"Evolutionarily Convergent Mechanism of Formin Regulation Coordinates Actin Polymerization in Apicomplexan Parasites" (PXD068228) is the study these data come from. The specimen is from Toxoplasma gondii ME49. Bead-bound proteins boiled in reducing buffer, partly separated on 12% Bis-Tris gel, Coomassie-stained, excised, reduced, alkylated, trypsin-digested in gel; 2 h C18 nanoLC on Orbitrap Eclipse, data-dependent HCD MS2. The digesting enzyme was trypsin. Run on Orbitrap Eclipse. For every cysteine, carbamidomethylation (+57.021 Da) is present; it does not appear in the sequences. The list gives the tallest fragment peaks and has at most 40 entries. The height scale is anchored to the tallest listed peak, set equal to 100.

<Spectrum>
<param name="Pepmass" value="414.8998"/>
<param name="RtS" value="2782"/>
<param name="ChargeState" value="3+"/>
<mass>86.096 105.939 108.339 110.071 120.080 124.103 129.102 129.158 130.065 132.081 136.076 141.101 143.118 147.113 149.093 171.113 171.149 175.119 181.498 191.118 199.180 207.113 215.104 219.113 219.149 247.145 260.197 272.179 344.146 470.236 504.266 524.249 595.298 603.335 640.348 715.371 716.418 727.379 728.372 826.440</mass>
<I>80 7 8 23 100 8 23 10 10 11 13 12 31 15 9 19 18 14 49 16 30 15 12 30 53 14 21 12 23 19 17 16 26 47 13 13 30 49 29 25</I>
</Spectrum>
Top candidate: VAFVVSGLHEGK
ID confidence: very high, 99%
Mods: none
Molecular formula: C57H91N15O16
Calculated mass: 1241.6768 Da
Mass error: +0.6 ppm
Cleavages seen: 6 of 11
Protein match: Transmembrane protein (TGME49_311210, S8EUS1)
Position in protein: 648-659
Identified fragments: 147.113: y1, 470.236: y4, 640.348: y6, 727.379: y7, 826.440: y8, 171.113: b2, 129.102: y1-H2O, 143.118: a2, 86.096: Imm-L/I, 110.071: Imm-H, 120.080: Imm-F